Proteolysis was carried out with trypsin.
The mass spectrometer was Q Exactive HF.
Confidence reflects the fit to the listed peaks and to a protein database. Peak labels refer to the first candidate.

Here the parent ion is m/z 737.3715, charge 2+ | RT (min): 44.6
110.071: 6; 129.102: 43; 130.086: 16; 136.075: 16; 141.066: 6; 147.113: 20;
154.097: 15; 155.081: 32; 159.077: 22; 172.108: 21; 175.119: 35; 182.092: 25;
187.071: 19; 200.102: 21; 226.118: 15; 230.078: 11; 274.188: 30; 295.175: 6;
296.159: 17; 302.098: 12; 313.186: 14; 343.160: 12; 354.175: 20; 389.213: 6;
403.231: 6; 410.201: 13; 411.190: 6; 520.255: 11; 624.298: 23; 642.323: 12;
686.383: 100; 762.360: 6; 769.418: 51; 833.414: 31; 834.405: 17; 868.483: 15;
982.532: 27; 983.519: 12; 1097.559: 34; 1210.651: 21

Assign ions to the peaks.
175.119 -> y1 +R, 274.188 -> y2 +V, 403.231 -> y3 +E, 686.383 -> y6 +PSV, 833.414 -> y7 +M(+15.99), 200.102 -> b2 +QA, 313.186 -> b3 +L, 769.418 -> y7-CH4SO, 868.483 -> y8-CH4SO, 982.532 -> y9-CH4SO, 1097.559 -> y10-CH4SO, 182.092 -> b2-H2O, 295.175 -> b3-H2O, 296.159 -> b3-NH3, 410.201 -> b4-H2O, 411.190 -> b4-NH3, 624.298 -> b6-NH3, 172.108 -> a2, 230.078 -> int. DN, 343.160 -> int. LDN

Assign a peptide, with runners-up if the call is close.
QALDNVM(+15.99)PSVEVR (0.99)

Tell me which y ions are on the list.
y1, y2, y3, y6 and y7.

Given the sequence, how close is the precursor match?
The expected m/z is 737.3719, making the error -0.6 ppm.

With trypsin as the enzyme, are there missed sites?
No.

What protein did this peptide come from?
Small ribosomal subunit protein uS7 (rpsG, A0A1I7ND79, Hyphomicrobium facile), residues 64 to 76.